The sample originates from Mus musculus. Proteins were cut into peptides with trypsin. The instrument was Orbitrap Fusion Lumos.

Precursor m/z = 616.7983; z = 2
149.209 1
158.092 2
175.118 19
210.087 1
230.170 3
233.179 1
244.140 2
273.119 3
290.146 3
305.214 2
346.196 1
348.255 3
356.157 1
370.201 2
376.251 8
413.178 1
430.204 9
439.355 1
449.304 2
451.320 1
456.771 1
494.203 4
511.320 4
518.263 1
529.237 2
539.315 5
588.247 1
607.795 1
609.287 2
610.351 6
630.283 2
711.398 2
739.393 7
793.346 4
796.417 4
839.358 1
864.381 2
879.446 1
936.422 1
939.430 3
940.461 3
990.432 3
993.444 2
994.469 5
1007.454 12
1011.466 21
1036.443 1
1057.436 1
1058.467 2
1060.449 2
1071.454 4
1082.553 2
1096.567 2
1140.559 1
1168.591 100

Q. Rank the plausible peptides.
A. [+304.2071]-AYAEGM[+15.9949]N[+0.9840]R [very high, 99%]

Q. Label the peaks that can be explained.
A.
y1: 175.12
y4-CH4SO: 430.20
b1: 376.25
b4: 739.39
b3: 610.35
b2: 539.32
a2: 511.32
b5: 796.42
y7-CH4SO: 793.35
y4: 494.20
y2: 290.15
y2-NH3: 273.12
a1: 348.26
a4: 711.40
whole tag: 305.21
y1-NH3: 158.09
y6-CH4SO: 630.28
p-H2O^2+: 607.80

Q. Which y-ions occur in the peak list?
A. y1, y2 and y4.

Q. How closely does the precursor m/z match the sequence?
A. Referenced to the computed m/z of 616.7987, the error is -0.6 ppm.

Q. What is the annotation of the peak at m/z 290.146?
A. The peak at m/z 290.146 is the ion y2, which here means the last 2 residues (NR), charge 1+.

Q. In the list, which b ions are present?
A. b1, b2, b3, b4 and b5.